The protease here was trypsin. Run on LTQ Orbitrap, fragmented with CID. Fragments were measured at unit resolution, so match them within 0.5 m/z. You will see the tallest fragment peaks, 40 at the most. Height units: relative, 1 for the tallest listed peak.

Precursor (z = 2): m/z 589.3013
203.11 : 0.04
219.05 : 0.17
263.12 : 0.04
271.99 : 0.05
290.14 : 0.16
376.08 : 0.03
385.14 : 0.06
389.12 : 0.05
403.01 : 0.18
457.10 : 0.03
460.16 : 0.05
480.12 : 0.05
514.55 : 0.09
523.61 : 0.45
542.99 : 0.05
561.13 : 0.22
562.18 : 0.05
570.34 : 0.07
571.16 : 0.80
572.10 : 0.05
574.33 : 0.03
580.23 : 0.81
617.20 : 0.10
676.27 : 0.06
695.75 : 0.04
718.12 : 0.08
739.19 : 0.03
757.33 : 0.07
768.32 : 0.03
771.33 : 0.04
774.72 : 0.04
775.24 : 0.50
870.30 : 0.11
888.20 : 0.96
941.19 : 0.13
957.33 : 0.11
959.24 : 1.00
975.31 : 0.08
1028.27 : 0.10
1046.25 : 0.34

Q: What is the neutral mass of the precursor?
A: 1176.588 Da, calculated as (m/z − 1.00728) × 2.

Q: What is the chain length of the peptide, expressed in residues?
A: 12 residues.

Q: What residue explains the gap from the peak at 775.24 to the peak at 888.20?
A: Subtraction gives 112.96, which matches the residue mass of leucine or isoleucine (L/I) (113.08).

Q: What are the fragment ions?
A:
219.05 → y2
290.14 → y3
403.01 → y4
617.20 → y6
718.12 → y7
975.31 → y10
203.11 → b2
389.12 → b4
460.16 → b5
561.13 → b6
676.27 → b7
775.24 → b8
888.20 → b9
959.24 → b10
1046.25 → b11
271.99 → y3-H2O
385.14 → y4-H2O
771.33 → y8-H2O
957.33 → y10-H2O
542.99 → b6-H2O
757.33 → b8-H2O
870.30 → b9-H2O
941.19 → b10-H2O
1028.27 → b11-H2O
580.23 → precursor-H2O(2+)
562.18 → b6 iso1

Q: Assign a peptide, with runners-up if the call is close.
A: TTGEATDVIASL
How sure: very strong

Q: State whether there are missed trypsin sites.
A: There are none.

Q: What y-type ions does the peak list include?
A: y2, y3, y4, y6, y7 and y10.

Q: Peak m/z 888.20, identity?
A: The peak at m/z 888.20 is assigned to b9, which represents the first 9 residues (TTGEATDVI), charge 1+.